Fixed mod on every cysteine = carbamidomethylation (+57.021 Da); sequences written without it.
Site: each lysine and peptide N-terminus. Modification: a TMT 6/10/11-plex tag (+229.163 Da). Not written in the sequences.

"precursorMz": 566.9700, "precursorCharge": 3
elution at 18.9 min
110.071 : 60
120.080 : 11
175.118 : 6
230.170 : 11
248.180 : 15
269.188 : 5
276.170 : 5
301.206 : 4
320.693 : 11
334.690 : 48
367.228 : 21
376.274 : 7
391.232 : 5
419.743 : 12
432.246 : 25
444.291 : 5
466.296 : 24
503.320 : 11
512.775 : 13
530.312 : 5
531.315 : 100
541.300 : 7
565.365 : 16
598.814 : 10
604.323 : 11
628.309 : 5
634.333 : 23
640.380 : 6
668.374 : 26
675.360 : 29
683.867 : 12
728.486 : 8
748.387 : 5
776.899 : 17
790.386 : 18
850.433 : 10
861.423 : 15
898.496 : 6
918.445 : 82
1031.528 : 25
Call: AMVHLGADACIVGR
Conf.: 99%
Mods: only the fixed ones; Formula: C69[13C]4H124N21[15N]O20S2; Precursor error: -1.6 ppm; Intensity explained: 73%; Cleavages seen: 11 of 13; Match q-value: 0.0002; Source protein: 2,4-dienoyl-CoA reductase [(3E)-enoyl-CoA-producing] (CTHT_0030520, G0S3T0); Protein's organism: Chaetomium thermophilum; Precursor neutral mass: 1697.888 Da; Order not shown by the fragments: I11-G13
Labelled peaks: 175.118 [y1], 444.291 [y4], 604.323 [y5], 675.360 [y6], 790.386 [y7], 861.423 [y8], 918.445 [y9], 1031.528 [y10], 634.333 [y12^2], 301.206 [b1], 432.246 [b2], 531.315 [b3], 668.374 [b4], 334.690 [b4^2], 391.232 [b5^2], 419.743 [b6^2], 512.775 [b8^2], 628.309 [b10^2], 503.320 [a3], 640.380 [a4], 110.071 [immonium H], 230.170 [tag ion]

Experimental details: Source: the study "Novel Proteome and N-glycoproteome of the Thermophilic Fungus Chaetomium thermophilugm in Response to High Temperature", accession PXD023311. The sample originates from Thermochaetoides thermophila. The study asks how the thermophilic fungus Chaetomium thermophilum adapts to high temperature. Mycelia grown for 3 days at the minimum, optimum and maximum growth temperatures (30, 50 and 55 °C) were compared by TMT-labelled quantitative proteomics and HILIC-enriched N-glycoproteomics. Recorded for this sample: strain: CGMCC 3.17990; material: mycelium; medium: CCM medium; time: 3 days growth; temperature: 30, 50 and 55 °C mixed in one TMT set; fraction: 14. Cleavage enzyme: trypsin. Measured on Q Exactive Plus (HCD).